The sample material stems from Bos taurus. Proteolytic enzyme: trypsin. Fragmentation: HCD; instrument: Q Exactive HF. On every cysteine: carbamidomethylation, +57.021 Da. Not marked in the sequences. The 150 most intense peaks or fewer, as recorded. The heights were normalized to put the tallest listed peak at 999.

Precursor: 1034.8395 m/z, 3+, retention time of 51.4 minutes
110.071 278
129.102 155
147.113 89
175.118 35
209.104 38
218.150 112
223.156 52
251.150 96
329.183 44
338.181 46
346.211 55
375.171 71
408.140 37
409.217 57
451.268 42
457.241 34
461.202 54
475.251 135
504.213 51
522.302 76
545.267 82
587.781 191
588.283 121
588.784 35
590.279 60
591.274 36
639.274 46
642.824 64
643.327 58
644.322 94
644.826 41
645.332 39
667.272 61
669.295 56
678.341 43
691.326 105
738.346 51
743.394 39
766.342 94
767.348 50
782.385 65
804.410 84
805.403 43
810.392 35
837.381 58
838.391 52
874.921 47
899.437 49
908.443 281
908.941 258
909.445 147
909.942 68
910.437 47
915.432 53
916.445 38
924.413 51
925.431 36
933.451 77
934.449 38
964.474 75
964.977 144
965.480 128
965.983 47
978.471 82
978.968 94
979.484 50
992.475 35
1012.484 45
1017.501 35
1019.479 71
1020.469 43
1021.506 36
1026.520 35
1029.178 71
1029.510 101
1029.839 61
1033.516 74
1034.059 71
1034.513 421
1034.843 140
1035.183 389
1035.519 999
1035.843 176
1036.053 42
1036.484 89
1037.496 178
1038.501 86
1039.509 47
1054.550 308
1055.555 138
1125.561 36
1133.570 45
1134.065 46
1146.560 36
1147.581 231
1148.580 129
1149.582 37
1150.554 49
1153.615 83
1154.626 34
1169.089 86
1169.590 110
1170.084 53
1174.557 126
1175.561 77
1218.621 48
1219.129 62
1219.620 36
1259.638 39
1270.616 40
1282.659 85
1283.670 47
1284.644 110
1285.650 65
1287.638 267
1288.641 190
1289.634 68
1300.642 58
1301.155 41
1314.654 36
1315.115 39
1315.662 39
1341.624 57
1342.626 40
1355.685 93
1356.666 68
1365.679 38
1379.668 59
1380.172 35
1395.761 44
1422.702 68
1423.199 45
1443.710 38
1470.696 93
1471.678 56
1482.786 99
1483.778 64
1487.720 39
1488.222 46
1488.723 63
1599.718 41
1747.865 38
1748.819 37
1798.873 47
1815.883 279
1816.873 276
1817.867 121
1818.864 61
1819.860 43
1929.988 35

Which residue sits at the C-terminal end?
Lysine, i.e. K.

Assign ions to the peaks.
m/z 147.113: y1 +K
m/z 218.150: y2 +A
m/z 346.211: y3 +Q
m/z 475.251: y4 +E
m/z 590.279: y5 +D
m/z 691.326: y6 +T
m/z 804.410: y7 +L
m/z 933.451: y8 +E
m/z 1147.581: y10 +LT
m/z 1284.644: y11 +H
m/z 642.824: y11++
m/z 1355.685: y12 +A
m/z 678.341: y12++
m/z 1470.696: y13 +D
m/z 1815.883: y16 +PTF
m/z 908.443: y16++
m/z 964.977: y17++ +L
m/z 1133.570: y20++ +SLH
m/z 1169.089: y21++ +A
m/z 1218.621: y22++ +V
m/z 1487.720: y26++
m/z 375.171: b3 +KMD
m/z 504.213: b4 +E
m/z 667.272: b5 +Y
m/z 766.342: b6 +V
m/z 837.381: b7 +A
m/z 924.413: b8 +S
m/z 1037.496: b9 +L
m/z 1174.557: b10 +H
m/z 587.781: b10++
m/z 1287.638: b11 +L
m/z 644.322: b11++
m/z 978.471: b17++
m/z 129.102: y1-H2O
m/z 329.183: y3-NH3
m/z 457.241: y4-H2O
m/z 915.432: y8-H2O
m/z 899.437: y16-H2O++
m/z 1019.479: b9-H2O
m/z 1020.469: b9-NH3
m/z 1270.616: b11-NH3
m/z 738.346: a6
m/z 1146.560: a10
m/z 1259.638: a11
m/z 1029.178: precursor-NH3+++
m/z 1034.843: precursor+++
m/z 209.104: AH internal
m/z 223.156: LH-CO internal
m/z 251.150: LH internal
m/z 338.181: SLH internal
m/z 408.140: DEY internal
m/z 409.217: ASLH internal
m/z 451.268: SLHL internal
m/z 461.202: PTFD internal
m/z 669.295: PTFDAH internal
m/z 110.071: imm H
m/z 588.283: b10++ iso1
m/z 588.784: b10++ iso2
m/z 643.327: y11++ iso1
m/z 644.826: b11++ iso1
m/z 645.332: b11++ iso2
m/z 767.348: b6 iso1
m/z 838.391: b7 iso1
m/z 908.941: y16++ iso1
m/z 909.445: y16++ iso2
m/z 909.942: y16++ iso3
m/z 934.449: y8 iso1
m/z 965.480: y17++ iso1
m/z 965.983: y17++ iso2
m/z 978.968: b17++ iso1
m/z 1029.510: precursor-NH3+++ iso1
m/z 1029.839: precursor-NH3+++ iso2
m/z 1035.183: precursor+++ iso1
m/z 1035.519: precursor+++ iso2
m/z 1038.501: b9 iso1
m/z 1039.509: b9 iso2
m/z 1134.065: y20++ iso1
m/z 1148.580: y10 iso1
m/z 1149.582: y10 iso2
m/z 1169.590: y21++ iso1
m/z 1170.084: y21++ iso2
m/z 1175.561: b10 iso1
m/z 1219.129: y22++ iso1
m/z 1285.650: y11 iso1
m/z 1288.641: b11 iso1
m/z 1289.634: b11 iso2
m/z 1488.222: y26++ iso1
m/z 1488.723: y26++ iso2
m/z 1816.873: y16 iso1
m/z 1817.867: y16 iso2
m/z 1818.864: y16 iso3

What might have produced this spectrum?
KMDEYVASLHLPTFDAHLTELTDEQAK, 99%
Probably co-isolated: VASESISLEVPVDVVPDSAR [z=2] - y1 175.118, y5 545.267, y10 1054.550, y11 1153.615, y12 1282.659, y14 1482.786